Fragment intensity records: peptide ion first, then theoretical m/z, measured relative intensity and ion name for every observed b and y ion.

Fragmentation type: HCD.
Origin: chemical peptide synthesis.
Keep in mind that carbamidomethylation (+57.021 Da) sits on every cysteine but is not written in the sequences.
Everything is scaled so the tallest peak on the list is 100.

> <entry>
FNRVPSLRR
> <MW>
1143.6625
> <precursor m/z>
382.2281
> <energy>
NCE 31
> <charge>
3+
│ Ion m/z │ norm. int. (%) │ label │
│ 166.1137 │ 4 │ y2^2 │
│ 175.1190 │ 100 │ y1 │
│ 209.6135 │ 14 │ b3^2 │
│ 222.6557 │ 12 │ y3^2 │
│ 259.1477 │ 8 │ b4^2 │
│ 262.1186 │ 8 │ b2 │
│ 307.6741 │ 4 │ b5^2 │
│ 314.6981 │ 59 │ y5^2 │
│ 331.2201 │ 6 │ y2 │
│ 351.1901 │ 4 │ b6^2 │
│ 364.2323 │ 37 │ y6^2 │
│ 418.2197 │ 43 │ b3 │
│ 442.2829 │ 8 │ y7^2 │
│ 444.3041 │ 6 │ y3 │
│ 485.7827 │ 33 │ b8^2 │
│ 499.3043 │ 20 │ y8^2 │
│ 517.2881 │ 24 │ b4 │
│ 531.3362 │ 8 │ y4 │
│ 628.3889 │ 14 │ y5 │
│ 701.3729 │ 6 │ b6 │
│ 814.4570 │ 4 │ b7 │
END

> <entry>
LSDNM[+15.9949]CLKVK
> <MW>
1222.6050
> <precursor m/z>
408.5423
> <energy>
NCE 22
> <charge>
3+
│ Ion m/z │ norm. int. (%) │ label │
│ 147.1128 │ 4 │ y1 │
│ 201.1234 │ 6 │ b2 │
│ 246.1812 │ 3 │ y2 │
│ 374.2762 │ 2 │ y3 │
│ 454.7383 │ 10 │ y7^2 │
│ 512.2517 │ 32 │ y8^2 │
│ 555.7678 │ 100 │ y9^2 │
│ 647.3909 │ 1 │ y5 │
END

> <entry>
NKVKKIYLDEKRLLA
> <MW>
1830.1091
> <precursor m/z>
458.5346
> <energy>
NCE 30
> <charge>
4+
│ Ion m/z │ norm. int. (%) │ label │
│ 203.1390 │ 5 │ y2 │
│ 243.1452 │ 10 │ b2 │
│ 299.7054 │ 9 │ b5^2 │
│ 300.7132 │ 12 │ y5^2 │
│ 342.2136 │ 12 │ b3 │
│ 365.2345 │ 100 │ y6^2 │
│ 411.9116 │ 2 │ y10^3 │
│ 422.7480 │ 4 │ y7^2 │
│ 437.7791 │ 4 │ b7^2 │
│ 454.6099 │ 5 │ y11^3 │
│ 470.3085 │ 3 │ b4 │
│ 472.3242 │ 14 │ y4 │
│ 479.2900 │ 13 │ y8^2 │
│ 497.3082 │ 6 │ y12^3 │
│ 505.9717 │ 2 │ b12^3 │
│ 530.3310 │ 24 │ y13^3 │
│ 543.6664 │ 5 │ b13^3 │
│ 551.8346 │ 41 │ b9^2 │
│ 560.8217 │ 42 │ y9^2 │
│ 573.0294 │ 16 │ y14^3 │
│ 581.3611 │ 6 │ b14^3 │
│ 598.4035 │ 3 │ b5 │
│ 600.4191 │ 6 │ y5 │
│ 616.3559 │ 3 │ b10^2 │
│ 617.3637 │ 26 │ y10^2 │
│ 681.4112 │ 17 │ y11^2 │
│ 729.4617 │ 6 │ y6 │
│ 745.4587 │ 8 │ y12^2 │
│ 794.9929 │ 3 │ y13^2 │
│ 844.4887 │ 12 │ y7 │
│ 957.5728 │ 6 │ y8 │
│ 1120.6361 │ 3 │ y9 │
END

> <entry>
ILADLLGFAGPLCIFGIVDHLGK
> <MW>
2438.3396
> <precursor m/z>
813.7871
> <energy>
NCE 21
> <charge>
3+
│ Ion m/z │ norm. int. (%) │ label │
│ 227.1754 │ 12 │ b2 │
│ 298.2125 │ 5 │ b3 │
│ 413.2395 │ 11 │ b4 │
│ 526.3235 │ 16 │ b5 │
│ 629.8343 │ 1 │ y11^2 │
│ 639.4076 │ 16 │ b6 │
│ 668.3726 │ 2 │ y6 │
│ 696.4291 │ 5 │ b7 │
│ 734.9027 │ 7 │ y13^2 │
│ 763.4134 │ 37 │ y14^2 │
│ 798.9319 │ 24 │ y15^2 │
│ 838.4781 │ 2 │ y8 │
│ 843.4974 │ 4 │ b8 │
│ 872.4662 │ 18 │ y16^2 │
│ 900.9769 │ 100 │ y17^2 │
│ 914.5346 │ 7 │ b9 │
│ 957.5189 │ 49 │ y18^2 │
│ 985.5466 │ 4 │ y9 │
│ 1014.0610 │ 9 │ y19^2 │
│ 1071.5745 │ 12 │ y20^2 │
│ 1107.0930 │ 33 │ y21^2 │
│ 1163.6350 │ 3 │ y22^2 │
END

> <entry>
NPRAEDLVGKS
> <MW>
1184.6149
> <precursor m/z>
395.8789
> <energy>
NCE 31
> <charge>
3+
│ Ion m/z │ norm. int. (%) │ label │
│ 106.0499 │ 32 │ y1 │
│ 195.6210 │ 14 │ y4^2 │
│ 234.1448 │ 34 │ y2 │
│ 252.1630 │ 5 │ y5^2 │
│ 291.1663 │ 100 │ y3 │
│ 342.1590 │ 13 │ b6^2 │
│ 368.2041 │ 8 │ b3 │
│ 390.2347 │ 85 │ y4 │
│ 439.2412 │ 5 │ b4 │
│ 503.3188 │ 9 │ y5 │
│ 536.2933 │ 27 │ y10^2 │
│ 568.2838 │ 9 │ b5 │
│ 618.3457 │ 9 │ y6 │
│ 683.3107 │ 84 │ b6 │
│ 796.3948 │ 19 │ b7 │
END

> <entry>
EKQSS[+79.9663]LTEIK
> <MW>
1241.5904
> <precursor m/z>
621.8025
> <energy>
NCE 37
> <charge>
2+
│ Ion m/z │ norm. int. (%) │ label │
│ 147.1128 │ 100 │ y1 │
│ 258.1448 │ 21 │ b2 │
│ 260.1969 │ 81 │ y2 │
│ 386.2034 │ 27 │ b3 │
│ 389.2395 │ 11 │ y3 │
│ 490.2871 │ 38 │ y4 │
│ 603.3712 │ 15 │ y5 │
END

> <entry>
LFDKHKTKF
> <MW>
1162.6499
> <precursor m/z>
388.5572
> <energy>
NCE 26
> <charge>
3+
│ Ion m/z │ norm. int. (%) │ label │
│ 166.0863 │ 4 │ y1 │
│ 261.1598 │ 3 │ b2 │
│ 262.1656 │ 2 │ y4^2 │
│ 294.1812 │ 2 │ y2 │
│ 330.6950 │ 3 │ y5^2 │
│ 376.1867 │ 2 │ b3 │
│ 394.7425 │ 14 │ y6^2 │
│ 452.2560 │ 42 │ y7^2 │
│ 499.7927 │ 3 │ b8^2 │
│ 523.3239 │ 5 │ y4 │
│ 525.7902 │ 100 │ y8^2 │
│ 660.3828 │ 8 │ y5 │
│ 788.4777 │ 1 │ y6 │
END

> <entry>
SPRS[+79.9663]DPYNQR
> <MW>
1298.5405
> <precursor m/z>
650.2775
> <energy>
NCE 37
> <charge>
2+
│ Ion m/z │ norm. int. (%) │ label │
│ 175.1190 │ 14 │ y1 │
│ 185.0921 │ 3 │ b2 │
│ 303.1775 │ 3 │ y2 │
│ 341.1932 │ 5 │ b3 │
│ 417.2205 │ 2 │ y3 │
│ 580.2838 │ 3 │ y4 │
│ 606.7615 │ 1 │ y9^2 │
│ 623.2185 │ 12 │ b5 │
│ 677.3365 │ 100 │ y5 │
│ 792.3635 │ 5 │ y6 │
│ 883.3346 │ 2 │ b7 │
│ 959.3619 │ 1 │ y7 │
│ 997.3775 │ 1 │ b8 │
END

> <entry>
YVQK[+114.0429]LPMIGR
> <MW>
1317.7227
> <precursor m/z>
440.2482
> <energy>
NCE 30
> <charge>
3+
│ Ion m/z │ norm. int. (%) │ label │
│ 175.1190 │ 10 │ y1 │
│ 232.1404 │ 8 │ y2 │
│ 263.1390 │ 13 │ b2 │
│ 287.1625 │ 17 │ y5^2 │
│ 317.1714 │ 2 │ b4^2 │
│ 345.2245 │ 22 │ y3 │
│ 391.1976 │ 6 │ b3 │
│ 422.2398 │ 4 │ b6^2 │
│ 476.2650 │ 20 │ y4 │
│ 573.3177 │ 100 │ y5 │
│ 633.3355 │ 6 │ b4 │
│ 686.4018 │ 7 │ y6 │
│ 928.5397 │ 2 │ y7 │
END

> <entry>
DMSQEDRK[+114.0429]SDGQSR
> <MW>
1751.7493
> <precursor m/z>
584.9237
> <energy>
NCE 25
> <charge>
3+
│ Ion m/z │ norm. int. (%) │ label │
│ 247.0747 │ 10 │ b2 │
│ 334.1067 │ 3 │ b3 │
│ 447.2310 │ 5 │ y4 │
│ 524.2681 │ 5 │ y8^2 │
│ 552.7405 │ 6 │ b8^2 │
│ 562.2579 │ 4 │ y5 │
│ 581.7816 │ 13 │ y9^2 │
│ 591.2079 │ 2 │ b5 │
│ 596.2566 │ 3 │ b9^2 │
│ 646.3029 │ 23 │ y10^2 │
│ 649.2900 │ 7 │ y6 │
│ 653.7700 │ 4 │ b10^2 │
│ 710.3322 │ 22 │ y11^2 │
│ 753.8482 │ 100 │ y12^2 │
│ 819.3685 │ 3 │ y13^2 │
END

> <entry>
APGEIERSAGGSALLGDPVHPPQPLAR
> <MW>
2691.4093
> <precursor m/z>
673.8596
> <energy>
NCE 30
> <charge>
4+
│ Ion m/z │ norm. int. (%) │ label │
│ 169.0972 │ 12 │ b2 │
│ 175.1190 │ 4 │ y1 │
│ 226.1186 │ 5 │ b3 │
│ 355.1612 │ 7 │ b4 │
│ 389.7321 │ 36 │ y7^2 │
│ 420.7141 │ 2 │ b8^2 │
│ 456.2327 │ 3 │ b9^2 │
│ 456.2929 │ 4 │ y4 │
│ 458.2616 │ 29 │ y8^2 │
│ 466.2614 │ 3 │ y13^3 │
│ 468.2453 │ 3 │ b5 │
│ 513.2542 │ 2 │ b11^2 │
│ 556.3222 │ 61 │ y10^2 │
│ 556.7702 │ 19 │ b12^2 │
│ 592.2888 │ 24 │ b13^2 │
│ 642.3464 │ 59 │ y12^2 │
│ 647.3498 │ 3 │ y20^3 │
│ 648.8307 │ 12 │ b14^2 │
│ 671.3447 │ 1 │ b21^3 │
│ 681.4042 │ 14 │ y6 │
│ 698.8884 │ 48 │ y13^2 │
│ 699.3835 │ 36 │ y21^3 │
│ 705.3728 │ 6 │ b15^2 │
│ 742.3977 │ 10 │ y22^3 │
│ 755.4304 │ 20 │ y14^2 │
│ 778.4570 │ 100 │ y7 │
│ 780.0924 │ 15 │ y23^3 │
│ 790.9490 │ 5 │ y15^2 │
│ 791.3970 │ 12 │ b17^2 │
│ 823.1066 │ 6 │ y24^3 │
│ 834.4650 │ 3 │ y16^2 │
│ 839.9234 │ 2 │ b18^2 │
│ 840.4210 │ 3 │ b8 │
│ 842.1137 │ 44 │ y25^3 │
│ 862.9758 │ 2 │ y17^2 │
│ 874.4647 │ 12 │ y26^3 │
│ 889.4576 │ 2 │ b19^2 │
│ 891.4865 │ 5 │ y18^2 │
│ 911.4581 │ 3 │ b9 │
│ 915.5159 │ 12 │ y8 │
│ 957.9871 │ 1 │ b20^2 │
│ 1025.5011 │ 1 │ b11 │
│ 1111.6371 │ 3 │ y10 │
│ 1112.5331 │ 9 │ b12 │
│ 1183.5702 │ 11 │ b13 │
│ 1296.6543 │ 6 │ b14 │
END

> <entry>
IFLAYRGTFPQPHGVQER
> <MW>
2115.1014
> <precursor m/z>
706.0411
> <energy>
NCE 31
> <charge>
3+
│ Ion m/z │ norm. int. (%) │ label │
│ 175.1190 │ 32 │ y1 │
│ 261.1598 │ 44 │ b2 │
│ 304.1616 │ 2 │ y2 │
│ 363.1881 │ 18 │ y6^2 │
│ 374.2438 │ 7 │ b3 │
│ 411.7145 │ 42 │ y7^2 │
│ 445.2809 │ 3 │ b4 │
│ 524.2701 │ 14 │ y9^2 │
│ 531.2885 │ 5 │ y4 │
│ 535.2951 │ 2 │ b9^2 │
│ 588.3100 │ 53 │ y5 │
│ 597.8044 │ 2 │ y10^2 │
│ 647.8508 │ 2 │ b11^2 │
│ 725.3689 │ 23 │ y6 │
│ 764.4454 │ 3 │ b6 │
│ 764.9066 │ 3 │ b13^2 │
│ 793.4174 │ 3 │ b14^2 │
│ 822.4217 │ 100 │ y7 │
│ 836.4211 │ 10 │ y14^2 │
│ 871.9397 │ 30 │ y15^2 │
│ 906.9808 │ 2 │ b16^2 │
│ 922.5145 │ 9 │ b8 │
│ 928.4818 │ 50 │ y16^2 │
│ 950.4802 │ 7 │ y8 │
│ 1002.0159 │ 29 │ y17^2 │
│ 1047.5330 │ 10 │ y9 │
│ 1069.5829 │ 41 │ b9 │
│ 1294.6942 │ 27 │ b11 │
END

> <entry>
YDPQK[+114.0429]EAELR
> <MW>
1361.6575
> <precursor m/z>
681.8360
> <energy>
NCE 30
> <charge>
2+
│ Ion m/z │ norm. int. (%) │ label │
│ 175.1190 │ 2 │ y1 │
│ 279.0975 │ 3 │ b2 │
│ 288.2030 │ 7 │ y2 │
│ 417.2456 │ 2 │ y3 │
│ 488.2827 │ 4 │ y4 │
│ 494.2645 │ 2 │ y7^2 │
│ 542.7909 │ 100 │ y8^2 │
│ 600.3044 │ 4 │ y9^2 │
│ 617.3253 │ 8 │ y5 │
│ 859.4632 │ 11 │ y6 │
│ 987.5218 │ 4 │ y7 │
│ 1084.5746 │ 10 │ y8 │
END

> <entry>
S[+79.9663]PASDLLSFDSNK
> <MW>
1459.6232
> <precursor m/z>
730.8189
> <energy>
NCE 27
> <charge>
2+
│ Ion m/z │ norm. int. (%) │ label │
│ 147.1128 │ 8 │ y1 │
│ 261.1557 │ 5 │ y2 │
│ 265.0584 │ 12 │ b2 │
│ 336.0955 │ 18 │ b3 │
│ 348.1878 │ 13 │ y3 │
│ 423.1275 │ 5 │ b4 │
│ 463.2147 │ 9 │ y4 │
│ 538.1545 │ 5 │ b5 │
│ 610.2831 │ 15 │ y5 │
│ 647.3197 │ 24 │ y12^2 │
│ 697.3151 │ 57 │ y6 │
│ 810.3992 │ 34 │ y7 │
│ 923.4833 │ 21 │ y8 │
│ 1038.5103 │ 22 │ y9 │
│ 1125.5422 │ 100 │ y10 │
│ 1196.5793 │ 13 │ y11 │
END